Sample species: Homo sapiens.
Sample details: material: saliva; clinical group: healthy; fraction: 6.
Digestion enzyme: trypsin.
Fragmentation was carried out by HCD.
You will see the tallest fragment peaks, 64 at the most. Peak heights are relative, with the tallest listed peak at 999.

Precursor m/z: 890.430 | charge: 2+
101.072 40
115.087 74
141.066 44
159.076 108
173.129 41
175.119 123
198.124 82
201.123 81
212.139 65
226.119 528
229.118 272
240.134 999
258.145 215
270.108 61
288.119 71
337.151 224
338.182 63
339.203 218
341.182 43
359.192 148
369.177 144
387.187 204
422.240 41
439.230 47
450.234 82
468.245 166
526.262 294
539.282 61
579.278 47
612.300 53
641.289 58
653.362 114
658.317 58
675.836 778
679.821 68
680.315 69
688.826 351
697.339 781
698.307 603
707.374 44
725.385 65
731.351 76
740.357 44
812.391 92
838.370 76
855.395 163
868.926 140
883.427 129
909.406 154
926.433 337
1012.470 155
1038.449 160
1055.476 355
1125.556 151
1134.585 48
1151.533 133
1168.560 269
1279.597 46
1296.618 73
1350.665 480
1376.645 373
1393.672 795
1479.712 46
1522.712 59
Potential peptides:
1) GTVEPQLEAR(cit)GDSTYR (near certain)
Modifications: citrullination on R10; Calculated monoisotopic mass: 1778.8435 Da
Marked peaks:
| m/z | ion |
|---|---|
| 240.13 | b3-H2O |
| 1393.67 | y12 |
| 697.34 | y12²⁺ |
| 698.31 | y6 |
| 226.12 | internal PQ |
| 1376.65 | y12-NH3 |
| 1055.48 | y9 |
| 688.83 | y12-NH3²⁺ |
| 926.43 | y8 |
| 526.26 | y4 |
| 229.12 | internal VE |
| 1168.56 | y10 |
| 339.20 | internal PQL |
| 258.15 | b3 |
| 387.19 | b4 |
| 468.25 | internal EPQL |
| 855.40 | y7 |
| 1038.45 | y9-NH3 |
| 909.41 | y8-NH3 |
| 359.19 | a4 |
| 369.18 | b4-H2O |
| 1151.53 | y10-NH3 |
| 175.12 | y1 |
| 159.08 | b2 |
| 198.12 | internal PQ-CO |
| 201.12 | internal TV |
| 838.37 | y7-NH3 |
| 1296.62 | y11 |
| 725.39 | b7 |
| 338.18 | y2 |
| 539.28 | internal PQLEA |
| 1522.71 | y13 |
| 641.29 | y5 |
| 612.30 | b6 |
| 439.23 | y3 |
| 1279.60 | y11-NH3 |
| 141.07 | b2-H2O |
| 707.37 | b7-H2O |
| 173.13 | internal TV-CO |
| 101.07 | immonium Q |